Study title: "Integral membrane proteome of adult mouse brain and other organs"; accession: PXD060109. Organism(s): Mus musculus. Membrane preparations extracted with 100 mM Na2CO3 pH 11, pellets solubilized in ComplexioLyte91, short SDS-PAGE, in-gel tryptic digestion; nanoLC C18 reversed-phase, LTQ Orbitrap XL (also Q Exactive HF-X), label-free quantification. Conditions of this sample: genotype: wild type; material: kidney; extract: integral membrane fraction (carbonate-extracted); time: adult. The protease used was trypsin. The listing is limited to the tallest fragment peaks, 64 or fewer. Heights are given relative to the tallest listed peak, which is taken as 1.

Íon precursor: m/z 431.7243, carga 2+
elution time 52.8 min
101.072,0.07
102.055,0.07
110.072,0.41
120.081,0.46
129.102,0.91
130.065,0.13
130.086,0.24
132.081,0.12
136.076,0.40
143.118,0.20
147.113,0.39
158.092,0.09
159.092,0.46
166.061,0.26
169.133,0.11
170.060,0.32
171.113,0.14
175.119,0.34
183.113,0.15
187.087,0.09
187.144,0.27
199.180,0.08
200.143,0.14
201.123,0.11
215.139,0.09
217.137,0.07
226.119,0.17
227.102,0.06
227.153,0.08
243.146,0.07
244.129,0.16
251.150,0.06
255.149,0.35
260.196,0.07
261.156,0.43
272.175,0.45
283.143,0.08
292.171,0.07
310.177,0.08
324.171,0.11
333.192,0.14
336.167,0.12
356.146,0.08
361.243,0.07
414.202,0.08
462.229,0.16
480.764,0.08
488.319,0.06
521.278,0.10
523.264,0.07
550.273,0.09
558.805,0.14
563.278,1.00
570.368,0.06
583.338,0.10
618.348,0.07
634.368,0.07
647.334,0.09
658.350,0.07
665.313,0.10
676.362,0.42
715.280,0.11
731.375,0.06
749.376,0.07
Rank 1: WLTESAR
Confidence: near certain, 99%
Molecular formula: C38H59N11O12; Theoretical neutral mass: 861.4345 Da; Precursor mass error: -0.5 ppm; Explained intensity: 27%; Protein: Solute carrier family 22 (organic cation transporter), member 26 (Slc22a26, Q91WJ2); Precursor neutral mass: 861.434 Da
Labelled peaks:
mz,ion
102.055,imm. E
158.092,y1-17
159.092,imm. W
175.119,y1
272.175,a2
333.192,y3
462.229,y4
563.278,y5
658.350,y6-18
676.362,y6